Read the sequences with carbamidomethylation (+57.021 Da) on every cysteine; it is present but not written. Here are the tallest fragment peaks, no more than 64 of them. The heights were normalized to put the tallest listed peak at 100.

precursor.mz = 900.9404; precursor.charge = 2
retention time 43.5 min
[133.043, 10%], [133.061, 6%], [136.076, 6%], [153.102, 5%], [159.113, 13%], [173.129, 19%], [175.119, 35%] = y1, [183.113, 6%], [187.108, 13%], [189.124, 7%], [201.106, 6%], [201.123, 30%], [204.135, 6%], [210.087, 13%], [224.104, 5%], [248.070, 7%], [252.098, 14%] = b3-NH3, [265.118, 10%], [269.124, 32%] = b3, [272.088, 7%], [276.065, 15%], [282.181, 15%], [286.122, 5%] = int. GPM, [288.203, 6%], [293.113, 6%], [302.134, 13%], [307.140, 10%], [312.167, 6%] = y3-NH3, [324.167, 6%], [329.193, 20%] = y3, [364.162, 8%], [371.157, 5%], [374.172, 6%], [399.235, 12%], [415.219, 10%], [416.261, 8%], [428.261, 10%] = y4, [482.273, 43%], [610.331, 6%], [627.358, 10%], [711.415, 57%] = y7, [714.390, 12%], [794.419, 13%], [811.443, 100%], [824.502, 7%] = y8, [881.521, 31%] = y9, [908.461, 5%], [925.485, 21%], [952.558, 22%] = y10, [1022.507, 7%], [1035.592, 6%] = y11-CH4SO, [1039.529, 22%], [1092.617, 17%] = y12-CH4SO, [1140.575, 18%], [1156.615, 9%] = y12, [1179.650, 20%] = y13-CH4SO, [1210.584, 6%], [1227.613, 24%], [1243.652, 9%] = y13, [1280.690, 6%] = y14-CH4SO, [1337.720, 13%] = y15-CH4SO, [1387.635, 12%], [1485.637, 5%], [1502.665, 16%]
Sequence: NGPMGTSGM[Oxidation]AGLP[Oxidation]GLVGPR - 70%
Precursor neutral mass: 1799.866 Da

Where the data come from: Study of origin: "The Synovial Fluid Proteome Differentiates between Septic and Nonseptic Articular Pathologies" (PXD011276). The sample was taken from Equus caballus. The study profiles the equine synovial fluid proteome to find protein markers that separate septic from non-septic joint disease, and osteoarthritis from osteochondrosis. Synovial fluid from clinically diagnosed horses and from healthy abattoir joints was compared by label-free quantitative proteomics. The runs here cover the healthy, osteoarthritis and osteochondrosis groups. Experimental condition: material: synovial fluid; health: osteochondrosis; extract: ProteoMiner low-abundance protein enrichment, on-bead tryptic digest. The proteins were cleaved with trypsin. Spectra from Q Exactive.